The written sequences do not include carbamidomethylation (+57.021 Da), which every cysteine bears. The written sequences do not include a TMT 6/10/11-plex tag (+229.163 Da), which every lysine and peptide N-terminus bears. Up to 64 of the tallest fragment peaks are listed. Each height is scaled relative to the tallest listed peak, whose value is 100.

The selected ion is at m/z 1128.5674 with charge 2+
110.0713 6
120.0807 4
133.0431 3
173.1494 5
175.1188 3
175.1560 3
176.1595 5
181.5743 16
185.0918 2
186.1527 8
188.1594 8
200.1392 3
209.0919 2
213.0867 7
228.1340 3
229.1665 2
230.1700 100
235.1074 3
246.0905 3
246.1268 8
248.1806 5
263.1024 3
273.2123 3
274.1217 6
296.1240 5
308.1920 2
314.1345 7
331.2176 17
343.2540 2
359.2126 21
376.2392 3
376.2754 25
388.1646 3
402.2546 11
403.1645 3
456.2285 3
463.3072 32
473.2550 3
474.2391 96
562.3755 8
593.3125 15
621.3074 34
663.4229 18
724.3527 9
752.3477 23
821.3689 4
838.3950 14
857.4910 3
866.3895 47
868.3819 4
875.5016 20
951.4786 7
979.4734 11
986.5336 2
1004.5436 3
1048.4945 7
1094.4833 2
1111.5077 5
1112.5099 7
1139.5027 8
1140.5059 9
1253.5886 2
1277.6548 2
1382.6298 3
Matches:
#1 EDFMNICIEPDTVSK (99%)
Modifications: only the fixed ones
Calculated mass: 2255.1220 Da
Precursor error: -0.8 ppm
Backbone bonds with an ion: 13 of 14
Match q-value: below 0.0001
Source protein: Acylglycerol kinase, mitochondrial (Agk, Q9ESW4)
Protein positions: 327-341
Taxon: Mus musculus
Observed mass: 2255.120 Da
Residues whose order the peaks leave open: P10-D11
Peak assignments: y(1) = 376.2754 | y(2) = 463.3072 | y(3) = 562.3755 | y(4) = 663.4229 | y(6) = 875.5016 | y(7) = 1004.5436 | y(9) = 1277.6548 | b(1) = 359.2126 | b(2) = 474.2391 | b(3) = 621.3074 | b(4) = 752.3477 | b(5) = 866.3895 | b(6) = 979.4734 | b(7) = 1139.5027 | y(6)-H2O = 857.4910 | y(7)-H2O = 986.5336 | b(2)-H2O = 456.2285 | a(1) = 331.2176 | a(3) = 593.3125 | a(4) = 724.3527 | a(5) = 838.3950 | a(6) = 951.4786 | a(7) = 1111.5077 | internal-PD-CO = 185.0918 | internal-NI-CO = 200.1392 | internal-PD = 213.0867 | internal-NI = 228.1340 | internal-DF-CO = 235.1074 | internal-MN = 246.0905 | internal-IC-CO = 246.1268 | internal-DF = 263.1024 | internal-IC = 274.1217 | internal-PDT-H2O = 296.1240 | internal-PDT = 314.1345 | internal-NIC = 388.1646 | internal-CIE = 403.1645 | Imm-F = 120.0807 | Imm-C(cam) = 133.0431 | whole tag = 230.1700 | b(7) iso1 = 1140.5059

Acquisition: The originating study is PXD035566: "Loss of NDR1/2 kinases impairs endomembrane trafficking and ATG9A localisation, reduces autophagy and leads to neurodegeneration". The sample was sourced from Mus musculus. Conditions of this sample: strain: C57BL/6J background; material: hippocampus; time: postnatal day 20; extract: total proteome (phospho-enrichment flow-through), high-pH reversed-phase fraction; tmt mix: 5 control and 5 Ndr1/2 double knockout hippocampi; fraction: high-pH fraction 4. Proteolytic enzyme: trypsin. Acquisition details: instrument Orbitrap Eclipse, fragmentation HCD.